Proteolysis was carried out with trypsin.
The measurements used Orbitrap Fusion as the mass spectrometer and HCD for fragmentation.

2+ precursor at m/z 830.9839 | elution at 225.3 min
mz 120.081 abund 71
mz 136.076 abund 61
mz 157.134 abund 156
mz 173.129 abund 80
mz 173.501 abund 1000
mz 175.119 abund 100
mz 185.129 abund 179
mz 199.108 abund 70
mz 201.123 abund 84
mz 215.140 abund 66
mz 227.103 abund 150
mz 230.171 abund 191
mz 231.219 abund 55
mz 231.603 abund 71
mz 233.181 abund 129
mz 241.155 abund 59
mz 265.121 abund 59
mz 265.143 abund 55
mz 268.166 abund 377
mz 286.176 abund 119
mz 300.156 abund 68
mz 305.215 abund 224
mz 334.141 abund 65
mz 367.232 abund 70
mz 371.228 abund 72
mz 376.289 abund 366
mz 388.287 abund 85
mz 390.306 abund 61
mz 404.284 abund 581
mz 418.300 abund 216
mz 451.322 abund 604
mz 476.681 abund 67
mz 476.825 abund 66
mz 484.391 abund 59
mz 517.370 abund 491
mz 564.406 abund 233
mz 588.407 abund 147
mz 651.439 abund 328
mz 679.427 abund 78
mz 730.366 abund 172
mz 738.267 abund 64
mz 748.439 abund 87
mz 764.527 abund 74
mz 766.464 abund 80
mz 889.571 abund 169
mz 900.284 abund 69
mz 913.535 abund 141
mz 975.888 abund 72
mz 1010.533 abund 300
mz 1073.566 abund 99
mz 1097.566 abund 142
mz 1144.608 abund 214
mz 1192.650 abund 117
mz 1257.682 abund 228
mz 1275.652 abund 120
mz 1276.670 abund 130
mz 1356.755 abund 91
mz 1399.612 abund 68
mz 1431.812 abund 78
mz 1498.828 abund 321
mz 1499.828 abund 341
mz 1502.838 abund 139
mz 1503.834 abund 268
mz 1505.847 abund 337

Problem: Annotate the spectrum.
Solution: y1 +K(tmtpro) (451.32), y2 +L (564.41), y3 +S (651.44), y4 +D (766.46), y5 +F (913.54), y6 +C(cam) (1073.57), y7 +A (1144.61), y8 +I (1257.68), b1 +(tmtpro)-V (404.28), b2 +I (517.37), b3 +A (588.41), b4 +C(cam) (748.44), b6 +FD (1010.53), b7 +S (1097.57), b8-H2O (1192.65), a1 (376.29), immonium F (120.08), whole tag (305.22)

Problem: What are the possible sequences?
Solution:
- (tmtpro)-VIAC(cam)FDSLK(tmtpro) (99%)

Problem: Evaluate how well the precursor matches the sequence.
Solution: Calculated m/z 830.9830 implies an error of +1.0 ppm.

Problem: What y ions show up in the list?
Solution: y1, y2, y3, y4, y5, y6, y7 and y8.